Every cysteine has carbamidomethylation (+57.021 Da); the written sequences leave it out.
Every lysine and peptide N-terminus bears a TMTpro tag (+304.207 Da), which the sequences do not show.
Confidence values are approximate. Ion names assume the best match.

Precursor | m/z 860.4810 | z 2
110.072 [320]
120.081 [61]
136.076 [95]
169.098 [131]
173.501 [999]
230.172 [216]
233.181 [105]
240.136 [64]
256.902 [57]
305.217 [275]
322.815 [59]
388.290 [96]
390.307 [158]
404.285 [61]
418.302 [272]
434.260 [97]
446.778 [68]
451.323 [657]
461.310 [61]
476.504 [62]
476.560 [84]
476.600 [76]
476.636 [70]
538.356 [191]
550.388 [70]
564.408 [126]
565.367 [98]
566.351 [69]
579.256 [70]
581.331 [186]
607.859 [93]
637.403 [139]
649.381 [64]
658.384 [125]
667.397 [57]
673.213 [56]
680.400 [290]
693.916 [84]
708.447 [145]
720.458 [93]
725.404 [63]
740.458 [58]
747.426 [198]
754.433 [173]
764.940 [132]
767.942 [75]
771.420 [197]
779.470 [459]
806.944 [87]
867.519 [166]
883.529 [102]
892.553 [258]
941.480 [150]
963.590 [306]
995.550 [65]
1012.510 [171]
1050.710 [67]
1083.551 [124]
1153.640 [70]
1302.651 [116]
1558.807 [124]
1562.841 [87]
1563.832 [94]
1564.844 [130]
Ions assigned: 451.323 = y1 +K | 637.403 = y2 +W | 708.447 = y3 +A | 779.470 = y4 +A | 995.550 = y6 +SE | 1302.651 = y8 +FC | 418.302 = b1 +I | 565.367 = b2 +F | 725.404 = b3 +C | 941.480 = b5 +SE | 1012.510 = b6 +A | 1083.551 = b7 +A | 390.307 = a1 | 120.081 = imm(F) | 305.217 = intact tag
Rank 1: IFCSEAAWK (90%)
PTMs: only the fixed ones
Formula: C67[13C]14H124N14[15N]4O20S
Monoisotopic mass: 1718.9311 Da
Matched intensity: 31%
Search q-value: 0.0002
Protein: Very long-chain specific acyl-CoA dehydrogenase, mitochondrial (Acadvl, P50544)
Precursor neutral mass: 1718.947 Da
Order taken from the database: S4-E5

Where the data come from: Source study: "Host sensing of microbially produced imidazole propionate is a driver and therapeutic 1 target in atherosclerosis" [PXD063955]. Sample species: Mus musculus. Digested with trypsin. MS instrument: Orbitrap Fusion | fragmentation: HCD.